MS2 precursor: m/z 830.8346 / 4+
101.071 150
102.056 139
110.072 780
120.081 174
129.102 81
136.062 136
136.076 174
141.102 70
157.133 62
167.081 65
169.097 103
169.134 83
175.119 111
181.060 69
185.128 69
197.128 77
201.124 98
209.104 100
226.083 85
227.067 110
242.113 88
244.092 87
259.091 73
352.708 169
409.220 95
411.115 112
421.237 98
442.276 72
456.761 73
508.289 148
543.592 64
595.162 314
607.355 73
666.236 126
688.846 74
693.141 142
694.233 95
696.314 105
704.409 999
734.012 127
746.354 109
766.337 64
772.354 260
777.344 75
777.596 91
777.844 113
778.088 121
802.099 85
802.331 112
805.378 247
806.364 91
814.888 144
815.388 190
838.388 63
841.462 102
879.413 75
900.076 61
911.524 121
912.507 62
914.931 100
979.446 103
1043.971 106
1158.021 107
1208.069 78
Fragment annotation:
101.071: a1
102.056: immonium E
110.072: immonium H
120.081: immonium F
169.134: int PV-28
175.119: y1
197.128: int PV
209.104: int AH
226.083: b2-18
227.067: b2-17
244.092: b2
259.091: int EE
352.708: y6(2+)
409.220: y3
421.237: y7(2+)
456.761: y8(2+)
508.289: y4
543.592: y14(3+)
607.355: y5
688.846: y12(2+)
696.314: y18(3+)
704.409: y6
734.012: y19(3+)
746.354: y13(2+)
772.354: y20(3+)
805.378: y21(3+)
806.364: y14-17(2+)
814.888: y14(2+)
815.388: y14(2+)+i
838.388: y22(3+)
841.462: y7
879.413: y15(2+)
912.507: y8
914.931: y16(2+)
979.446: y17(2+)
1043.971: y18(2+)
1158.021: y20(2+)
Candidate: QDS(+79.97)DS(+79.97)DVVDIEEAEHDFMGEAHPVVFSR
Estimated probability: 0.99
Chemical formula: C134H200N36O57P2S | Calculated mass: 3319.3054 Da | Bonds covered: 19 of 27 | From protein: Calmodulin-regulated spectrin-associated protein 1 (CAMSAP1, Q5T5Y3) | Protein positions: 736-763 | Protein's organism: Homo sapiens | Stretches of unproven order: Q1-D2, S3-D6, F17-E20, F26-S27

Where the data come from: The sample was taken from Homo sapiens. Conditions of this sample: health: multiple myeloma; strain: AMO-1; extract: phosphopeptide enrichment (Fe3+-IMAC). The protease used was trypsin. The instrument in this experiment was Q Exactive Plus; ions were fragmented by HCD.